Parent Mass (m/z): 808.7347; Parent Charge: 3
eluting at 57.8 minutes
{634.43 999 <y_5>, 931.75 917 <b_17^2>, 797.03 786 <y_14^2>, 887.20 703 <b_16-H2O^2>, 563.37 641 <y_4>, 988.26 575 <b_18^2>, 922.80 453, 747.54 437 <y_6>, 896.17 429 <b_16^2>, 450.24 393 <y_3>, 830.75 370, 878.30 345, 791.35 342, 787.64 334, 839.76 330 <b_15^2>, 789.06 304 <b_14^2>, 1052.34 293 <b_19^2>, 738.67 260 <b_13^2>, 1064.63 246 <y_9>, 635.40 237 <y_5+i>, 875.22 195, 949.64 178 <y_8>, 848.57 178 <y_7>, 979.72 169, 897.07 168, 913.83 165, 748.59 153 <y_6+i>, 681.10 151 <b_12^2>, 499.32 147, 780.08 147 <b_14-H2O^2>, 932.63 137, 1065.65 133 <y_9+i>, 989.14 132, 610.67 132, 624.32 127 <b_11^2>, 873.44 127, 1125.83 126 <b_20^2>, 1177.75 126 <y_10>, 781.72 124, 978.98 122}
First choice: YIHM[Oxidation]GLTSNDVLDTTLALQM[Oxidation]R
Confidence in the match: 99%
Next best: n/a
Modifications: oxidation on M4 and oxidation on M20 | Molecular formula: C103H170N28O35S2 | Theoretical neutral mass: 2423.1825 Da | Bonds covered: 11 of 20 | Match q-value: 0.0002

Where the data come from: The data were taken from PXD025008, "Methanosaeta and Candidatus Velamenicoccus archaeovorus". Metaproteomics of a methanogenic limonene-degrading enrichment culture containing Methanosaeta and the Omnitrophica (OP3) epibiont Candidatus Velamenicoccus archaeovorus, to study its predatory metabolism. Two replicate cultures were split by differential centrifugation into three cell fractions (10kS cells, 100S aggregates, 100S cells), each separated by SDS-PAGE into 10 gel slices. The digestion used trypsin. Instrument and fragmentation method: LTQ Orbitrap Velos, CID. Fragment tolerance: 0.5 m/z.